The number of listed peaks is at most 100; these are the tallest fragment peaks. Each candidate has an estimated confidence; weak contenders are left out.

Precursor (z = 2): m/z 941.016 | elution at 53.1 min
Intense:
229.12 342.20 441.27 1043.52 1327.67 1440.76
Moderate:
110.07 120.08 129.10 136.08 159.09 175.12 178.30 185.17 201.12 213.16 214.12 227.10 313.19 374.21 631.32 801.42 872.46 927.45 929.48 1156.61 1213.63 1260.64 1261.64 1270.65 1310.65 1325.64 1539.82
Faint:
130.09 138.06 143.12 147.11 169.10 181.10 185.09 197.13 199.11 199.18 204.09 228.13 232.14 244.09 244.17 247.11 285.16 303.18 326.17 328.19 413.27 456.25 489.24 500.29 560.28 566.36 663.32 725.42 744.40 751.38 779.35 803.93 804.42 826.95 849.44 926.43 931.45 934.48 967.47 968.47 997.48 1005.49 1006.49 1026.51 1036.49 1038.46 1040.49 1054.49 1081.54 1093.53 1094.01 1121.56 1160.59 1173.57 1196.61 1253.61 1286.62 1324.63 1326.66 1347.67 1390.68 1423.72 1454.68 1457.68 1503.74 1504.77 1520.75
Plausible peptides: {"DLIVIGGGINGAGIAADAAGR": 0.99}
Modified residues: none; Calculated monoisotopic mass: 1880.0116 Da; Backbone bonds with an ion: 19 of 20; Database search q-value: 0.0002; Observed mass: 1880.017 Da; Order not fixed by the main ion series: D1-L2
Labelled peaks:
175.12	y1
185.17	int(IV-CO)
201.12	a2
213.16	int(IV)
228.13	int(IN)
229.12	b2
232.14	y2
285.16	int(GIN)
303.18	y3
313.19	int(AGIA)
342.20	b3
374.21	y4
413.27	a4
441.27	b4
489.24	y5
560.28	y6
631.32	y7
725.42	b8
744.40	y8
801.42	y9
826.95	y19^2
872.46	y10
929.48	y11
1026.51	y12-NH3
1043.52	y12
1156.61	y13
1196.61	y14-NH3
1213.63	y14
1270.65	y15
1310.65	y16-NH3
1327.67	y16
1440.76	y17
1539.82	y18

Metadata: Digestion was done with trypsin. The mass spectrometer used was Orbitrap Fusion Lumos, with HCD as the fragmentation method.